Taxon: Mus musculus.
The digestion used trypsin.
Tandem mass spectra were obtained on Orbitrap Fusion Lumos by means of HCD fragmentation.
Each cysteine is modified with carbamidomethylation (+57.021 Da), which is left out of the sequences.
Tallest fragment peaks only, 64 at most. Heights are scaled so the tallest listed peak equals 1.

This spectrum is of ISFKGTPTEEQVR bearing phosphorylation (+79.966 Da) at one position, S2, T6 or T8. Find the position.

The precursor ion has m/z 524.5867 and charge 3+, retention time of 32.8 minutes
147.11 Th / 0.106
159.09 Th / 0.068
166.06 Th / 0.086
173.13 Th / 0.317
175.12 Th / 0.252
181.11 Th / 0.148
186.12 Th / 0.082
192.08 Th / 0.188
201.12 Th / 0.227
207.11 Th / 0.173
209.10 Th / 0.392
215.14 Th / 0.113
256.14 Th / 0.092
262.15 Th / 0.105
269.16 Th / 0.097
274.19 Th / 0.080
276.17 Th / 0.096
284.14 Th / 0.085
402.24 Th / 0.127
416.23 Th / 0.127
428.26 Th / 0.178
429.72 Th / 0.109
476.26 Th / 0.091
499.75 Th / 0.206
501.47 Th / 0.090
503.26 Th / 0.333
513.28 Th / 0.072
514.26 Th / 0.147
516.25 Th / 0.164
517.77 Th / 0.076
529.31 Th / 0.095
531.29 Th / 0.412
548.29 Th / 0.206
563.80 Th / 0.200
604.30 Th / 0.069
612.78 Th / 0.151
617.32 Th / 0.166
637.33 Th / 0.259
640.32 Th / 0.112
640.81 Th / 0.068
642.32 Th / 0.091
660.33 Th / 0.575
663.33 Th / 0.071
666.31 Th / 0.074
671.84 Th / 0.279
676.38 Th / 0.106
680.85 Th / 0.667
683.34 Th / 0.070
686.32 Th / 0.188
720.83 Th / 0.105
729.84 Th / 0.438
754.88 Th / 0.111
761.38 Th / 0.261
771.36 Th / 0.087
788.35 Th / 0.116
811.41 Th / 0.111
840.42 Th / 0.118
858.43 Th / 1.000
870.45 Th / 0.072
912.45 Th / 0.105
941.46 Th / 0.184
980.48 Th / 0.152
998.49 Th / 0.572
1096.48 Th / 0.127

When tested against y7++ at 429.72, y6 at 761.38 and y7 at 858.43, the placement at T6 holds and the placement at T8 does not. T6 accounts for b2 at 201.12, y10++ at 612.78 and y11++ at 686.32, which S2 cannot do. The site is T6, and the peptide is written ISFKGT[Phospho]PTEEQVR.

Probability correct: 99%
Fragment matches:
y1	175.12
y2	274.19
y3	402.24
y4	531.29
y5	660.33
y6	761.38
y7	858.43
y7++	429.72
y9	1096.48
y10++	612.78
y11++	686.32
y12++	729.84
b2	201.12
y4-H2O	513.28
y4-NH3	514.26
y5-H2O	642.32
y7-H2O	840.42
y8-H3PO4	941.46
y9-H3PO4	998.49
y9-H3PO4++	499.75
y10-H3PO4++	563.80
y11-H3PO4++	637.33
y12-H3PO4++	680.85
y12-H2O++	720.83
a2	173.13
internal-KG	186.12
internal-FK	276.17